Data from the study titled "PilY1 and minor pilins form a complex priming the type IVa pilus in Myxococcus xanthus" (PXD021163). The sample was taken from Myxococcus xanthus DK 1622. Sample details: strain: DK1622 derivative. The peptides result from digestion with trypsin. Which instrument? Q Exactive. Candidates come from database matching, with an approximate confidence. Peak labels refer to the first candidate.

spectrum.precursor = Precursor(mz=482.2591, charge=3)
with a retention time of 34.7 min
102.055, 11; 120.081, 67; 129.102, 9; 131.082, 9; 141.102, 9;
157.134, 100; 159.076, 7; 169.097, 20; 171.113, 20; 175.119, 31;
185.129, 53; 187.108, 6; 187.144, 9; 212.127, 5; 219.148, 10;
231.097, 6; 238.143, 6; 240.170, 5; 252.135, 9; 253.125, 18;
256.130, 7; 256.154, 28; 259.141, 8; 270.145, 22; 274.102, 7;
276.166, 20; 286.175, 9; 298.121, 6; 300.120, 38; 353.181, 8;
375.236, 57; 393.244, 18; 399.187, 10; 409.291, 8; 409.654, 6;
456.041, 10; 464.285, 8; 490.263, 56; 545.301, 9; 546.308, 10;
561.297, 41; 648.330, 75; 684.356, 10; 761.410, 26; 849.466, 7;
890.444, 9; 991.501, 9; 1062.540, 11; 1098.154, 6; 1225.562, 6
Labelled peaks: 102.055 -> Imm-E, 131.082 -> int(SA-28), 141.102 -> int(PA-28), 157.134 -> a2, 159.076 -> int(SA), 169.097 -> int(PA), 175.119 -> y1, 185.129 -> b2, 231.097 -> int(TE), 252.135 -> int(TPA-18), 259.141 -> y2-17, 270.145 -> int(TPA), 274.102 -> int(SAD), 276.166 -> y2, 286.175 -> b3, 375.236 -> y3, 399.187 -> int(PATE), 490.263 -> y4, 561.297 -> y5, 648.330 -> y6, 684.356 -> b7, 761.410 -> y7, 890.444 -> y8, 991.501 -> y9, 1062.540 -> y10
Suggested sequence: AITPATELSADVTR, high, 99%
Formula: C61H105N17O23
Monoisotopic mass: 1443.7569 Da
Precursor mass error: -1.0 ppm
Taxon: Myxococcus xanthus